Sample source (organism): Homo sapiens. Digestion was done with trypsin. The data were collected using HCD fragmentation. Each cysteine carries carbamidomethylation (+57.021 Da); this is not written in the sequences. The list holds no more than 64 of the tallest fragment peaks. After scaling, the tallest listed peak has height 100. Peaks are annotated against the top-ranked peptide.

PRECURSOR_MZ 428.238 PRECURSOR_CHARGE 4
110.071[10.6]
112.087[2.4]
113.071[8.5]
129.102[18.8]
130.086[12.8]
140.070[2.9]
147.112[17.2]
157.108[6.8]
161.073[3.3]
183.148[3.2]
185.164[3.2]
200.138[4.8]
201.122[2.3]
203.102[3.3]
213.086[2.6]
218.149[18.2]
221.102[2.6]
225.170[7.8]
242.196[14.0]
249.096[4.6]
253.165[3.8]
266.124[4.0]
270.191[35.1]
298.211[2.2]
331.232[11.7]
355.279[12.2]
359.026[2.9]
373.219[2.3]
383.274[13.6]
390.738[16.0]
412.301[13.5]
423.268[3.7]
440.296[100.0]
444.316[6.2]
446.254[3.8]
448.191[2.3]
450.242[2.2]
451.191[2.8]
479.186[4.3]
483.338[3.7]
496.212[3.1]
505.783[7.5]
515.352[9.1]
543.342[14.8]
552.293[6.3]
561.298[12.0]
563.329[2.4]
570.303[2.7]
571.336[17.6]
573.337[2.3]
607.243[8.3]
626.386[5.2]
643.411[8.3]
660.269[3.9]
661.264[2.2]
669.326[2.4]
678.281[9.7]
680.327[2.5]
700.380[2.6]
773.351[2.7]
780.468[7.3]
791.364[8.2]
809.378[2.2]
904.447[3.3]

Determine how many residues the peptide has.
It has 15 residues.

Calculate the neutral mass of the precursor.
Neutral mass = 4 × (m/z − 1.00728) = 1708.923 Da.

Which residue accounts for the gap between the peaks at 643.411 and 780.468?
A difference of 137.057 is observed; it matches histidine (H), residue mass 137.059.

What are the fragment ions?
147.11 (y1), 218.15 (y2), 331.23 (y3), 444.32 (y4), 515.35 (y5), 643.41 (y6), 780.47 (y7), 390.74 (y7++), 505.78 (y9++), 570.30 (y10++), 270.19 (b2), 383.27 (b3), 440.30 (b4), 571.34 (b5), 700.38 (b6), 129.10 (y1-H2O), 130.09 (y1-NH3), 200.14 (y2-H2O), 201.12 (y2-NH3), 626.39 (y6-NH3), 446.25 (y8-H2O++), 561.30 (y10-H2O++), 253.17 (b2-NH3), 423.27 (b4-NH3), 242.20 (a2), 355.28 (a3), 412.30 (a4), 543.34 (a5), 266.12 (int. HQ), 298.21 (int. ALL), 450.24 (int. HQAL), 496.21 (int. TEHQ), 110.07 (imm. H), 112.09 (imm. R-NH3)

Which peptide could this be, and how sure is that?
RLLGMETEHQALLAK 99%

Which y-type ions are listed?
y1, y2, y3, y4, y5, y6, y7, y9 and y10.